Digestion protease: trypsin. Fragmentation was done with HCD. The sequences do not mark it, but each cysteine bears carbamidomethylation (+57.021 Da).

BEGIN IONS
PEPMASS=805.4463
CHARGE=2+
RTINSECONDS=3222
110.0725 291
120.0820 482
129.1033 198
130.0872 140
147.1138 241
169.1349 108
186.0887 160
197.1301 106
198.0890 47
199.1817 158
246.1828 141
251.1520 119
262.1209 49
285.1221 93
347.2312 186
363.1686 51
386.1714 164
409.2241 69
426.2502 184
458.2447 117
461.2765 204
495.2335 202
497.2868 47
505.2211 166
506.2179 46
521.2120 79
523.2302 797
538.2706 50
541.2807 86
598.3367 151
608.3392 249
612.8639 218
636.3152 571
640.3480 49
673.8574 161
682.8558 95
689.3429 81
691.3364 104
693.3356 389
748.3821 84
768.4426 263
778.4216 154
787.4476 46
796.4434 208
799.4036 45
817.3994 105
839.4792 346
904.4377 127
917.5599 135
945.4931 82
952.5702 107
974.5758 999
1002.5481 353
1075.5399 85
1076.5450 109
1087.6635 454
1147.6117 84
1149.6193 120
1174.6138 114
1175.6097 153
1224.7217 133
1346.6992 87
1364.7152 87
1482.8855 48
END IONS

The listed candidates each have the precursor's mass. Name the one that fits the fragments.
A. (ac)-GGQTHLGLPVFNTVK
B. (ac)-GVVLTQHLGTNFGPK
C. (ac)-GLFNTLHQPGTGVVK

A, namely (ac)-GGQTHLGLPVFNTVK.

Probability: 98%
Peaks accounted for:
- 110.07: imm. H
- 120.08: imm. F
- 129.10: y1-H2O
- 130.09: y1-NH3
- 147.11: y1
- 169.13: internal-PV-CO
- 186.09: internal-GQ
- 197.13: internal-PV
- 246.18: y2
- 251.15: internal-HL
- 262.12: internal-FN
- 285.12: b3
- 347.23: y3
- 363.17: internal-FNT
- 386.17: b4
- 409.22: internal-THLG
- 458.24: internal-PVFN
- 461.28: y4
- 495.23: a5
- 505.22: b5-H2O
- 523.23: b5
- 608.34: y5
- 612.86: y11++
- 636.32: b6
- 673.86: b13-H2O++
- 682.86: b13++
- 693.34: b7
- 787.45: y7-NH3
- 796.44: precursor-H2O++
- 917.56: y8
- 974.58: y9
- 1002.55: b10
- 1087.66: y10
- 1149.62: b11
- 1224.72: y11
- 1346.70: b13-H2O
- 1364.72: b13